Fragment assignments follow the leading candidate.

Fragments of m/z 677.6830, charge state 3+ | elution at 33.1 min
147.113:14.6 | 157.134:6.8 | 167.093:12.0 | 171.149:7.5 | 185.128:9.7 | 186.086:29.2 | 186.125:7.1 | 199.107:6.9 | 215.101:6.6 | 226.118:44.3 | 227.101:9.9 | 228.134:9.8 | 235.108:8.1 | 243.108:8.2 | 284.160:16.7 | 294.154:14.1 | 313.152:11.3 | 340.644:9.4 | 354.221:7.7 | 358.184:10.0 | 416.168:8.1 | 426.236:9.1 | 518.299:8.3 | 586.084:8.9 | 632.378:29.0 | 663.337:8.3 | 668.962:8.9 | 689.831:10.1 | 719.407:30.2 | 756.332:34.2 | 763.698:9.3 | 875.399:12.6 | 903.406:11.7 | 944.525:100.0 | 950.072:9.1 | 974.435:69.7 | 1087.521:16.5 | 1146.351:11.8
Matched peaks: 147.113 y1, 632.378 y5, 719.407 y6, 944.525 y8, 294.154 b2, 756.332 b6, 903.406 b7, 974.435 b8, 1087.521 b9, 518.299 y4-NH3, 875.399 a7, 157.134 internal AL-CO, 185.128 internal AL, 226.118 internal PQ, 313.152 internal PQS, 426.236 internal LPQS
Best candidate: VH[+57.0215]EGEFFALPQSPQLFK (toss-up, 40%); else [+57.0215]-VHEGEFFALPQSPQLFK (long shot, 30%); else another sequence or form (long shot, 30%)
Same sequence; the site is what is uncertain.

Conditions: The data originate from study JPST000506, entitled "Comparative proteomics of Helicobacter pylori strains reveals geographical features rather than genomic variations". The sample: organism: Helicobacter pylori. Proteins were cut into peptides with trypsin.